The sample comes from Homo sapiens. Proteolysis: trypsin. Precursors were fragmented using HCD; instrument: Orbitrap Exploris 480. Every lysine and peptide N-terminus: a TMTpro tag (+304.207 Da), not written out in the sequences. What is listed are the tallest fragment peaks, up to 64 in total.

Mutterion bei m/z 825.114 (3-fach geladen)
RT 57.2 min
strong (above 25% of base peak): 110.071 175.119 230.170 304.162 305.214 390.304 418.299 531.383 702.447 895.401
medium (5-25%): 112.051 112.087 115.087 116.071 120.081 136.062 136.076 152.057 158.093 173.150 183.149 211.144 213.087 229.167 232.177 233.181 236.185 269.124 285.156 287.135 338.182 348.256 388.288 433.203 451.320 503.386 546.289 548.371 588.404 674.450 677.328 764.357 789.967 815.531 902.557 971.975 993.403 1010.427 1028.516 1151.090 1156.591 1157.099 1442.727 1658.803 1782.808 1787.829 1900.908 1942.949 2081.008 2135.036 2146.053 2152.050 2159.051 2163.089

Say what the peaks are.
175.119 y1 +R
304.162 y2 +E
433.203 y3 +E
546.289 y4 +L
677.328 y5 +M
764.357 y6 +S
895.401 y7 +M
1010.427 y8 +D
1442.727 y9 +K
1658.803 y11 +SE
1942.949 y14 +GNL
971.975 y14^2+
1028.516 y15^2+ +I
418.299 b1 +L
531.383 b2 +I
588.404 b3 +G
702.447 b4 +N
815.531 b5 +L
902.557 b6 +S
789.967 b9^2+ +EKD
158.093 y1-17
287.135 y2-17
993.403 y8-17
390.304 a1
503.386 a2
674.450 a4
285.156 int IGN
112.087 Imm-R-17
305.214 cleaved tag

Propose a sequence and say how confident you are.
LIGNLSEKDMSMLEER [0.99]

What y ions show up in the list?
y1, y2, y3, y4, y5, y6, y7, y8, y9, y11, y14 and y15.

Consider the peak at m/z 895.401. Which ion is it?
That peak, m/z 895.401, is y7: the last 7 residues (MSMLEER), charge 1+.